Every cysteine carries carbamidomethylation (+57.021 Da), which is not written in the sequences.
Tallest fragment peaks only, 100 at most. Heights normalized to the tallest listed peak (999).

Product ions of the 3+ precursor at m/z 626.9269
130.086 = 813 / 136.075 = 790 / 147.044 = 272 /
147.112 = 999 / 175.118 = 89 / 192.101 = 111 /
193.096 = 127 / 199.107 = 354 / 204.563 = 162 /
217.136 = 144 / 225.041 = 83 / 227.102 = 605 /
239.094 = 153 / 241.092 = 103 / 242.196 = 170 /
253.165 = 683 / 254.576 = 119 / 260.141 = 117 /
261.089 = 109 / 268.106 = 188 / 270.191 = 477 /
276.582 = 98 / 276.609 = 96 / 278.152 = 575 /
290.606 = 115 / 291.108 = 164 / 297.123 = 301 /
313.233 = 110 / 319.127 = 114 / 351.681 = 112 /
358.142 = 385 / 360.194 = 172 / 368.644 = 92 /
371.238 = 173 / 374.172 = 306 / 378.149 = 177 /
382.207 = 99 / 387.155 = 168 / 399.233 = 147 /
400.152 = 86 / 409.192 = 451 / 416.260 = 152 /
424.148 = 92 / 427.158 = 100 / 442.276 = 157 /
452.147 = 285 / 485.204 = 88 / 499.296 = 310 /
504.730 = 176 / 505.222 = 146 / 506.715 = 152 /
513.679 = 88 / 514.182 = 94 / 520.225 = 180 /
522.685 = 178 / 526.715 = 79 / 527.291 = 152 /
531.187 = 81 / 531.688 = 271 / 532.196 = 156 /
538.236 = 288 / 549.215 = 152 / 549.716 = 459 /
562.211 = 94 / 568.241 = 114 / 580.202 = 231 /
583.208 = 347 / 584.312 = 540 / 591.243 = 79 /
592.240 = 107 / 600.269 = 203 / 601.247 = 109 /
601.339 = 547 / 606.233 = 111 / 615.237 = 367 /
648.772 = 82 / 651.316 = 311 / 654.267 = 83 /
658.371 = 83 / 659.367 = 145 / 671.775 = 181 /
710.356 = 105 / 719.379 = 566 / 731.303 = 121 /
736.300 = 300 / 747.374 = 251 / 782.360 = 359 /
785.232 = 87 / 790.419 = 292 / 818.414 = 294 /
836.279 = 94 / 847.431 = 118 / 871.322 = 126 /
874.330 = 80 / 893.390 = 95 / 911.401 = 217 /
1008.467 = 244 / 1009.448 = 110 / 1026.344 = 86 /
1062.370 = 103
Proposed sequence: LREQGYAPEMIEMMK plus an iron(III) ion in place of three protons (+52.911 Da), site not determined (90%)
Marked peaks: 130.086 (y(1)-NH3) | 136.075 (immonium Y) | 147.112 (y(1)) | 242.196 (a(2)) | 253.165 (b(2)-NH3) | 260.141 (y(2)-H2O) | 270.191 (b(2)) | 278.152 (y(2)) | 290.606 (b(4)++) | 358.142 (internal PEM) | 374.172 (internal EMI) | 409.192 (y(3)) | 424.148 (a(3)) | 427.158 (b(7)-H2O++) | 452.147 (b(3)) | 504.730 (y(8)++) | 520.225 (y(4)-H2O) | 538.236 (y(4)) | 549.215 (b(9)++) | 580.202 (b(4)) | 600.269 (internal PEMIE) | 651.316 (y(5)) | 731.303 (internal PEMIEM) | 782.360 (y(6)) | 871.322 (b(7)) | 893.390 (y(7)-H2O) | 911.401 (y(7))

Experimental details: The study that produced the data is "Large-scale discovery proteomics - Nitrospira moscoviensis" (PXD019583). The biological source of the sample is Nitrospira moscoviensis. Sample conditions: run type: fraction series; strain: M-1; genome: NZ_CP011801.1; material: cells; medium: NOB mineral salts medium with nitrite; setting: membrane bioreactor, steady state; extract: soluble protein fraction, high pH reversed-phase fractionated; fraction: high pH fraction 4. Digestion was done with trypsin. What were the spectra measured on? Q Exactive.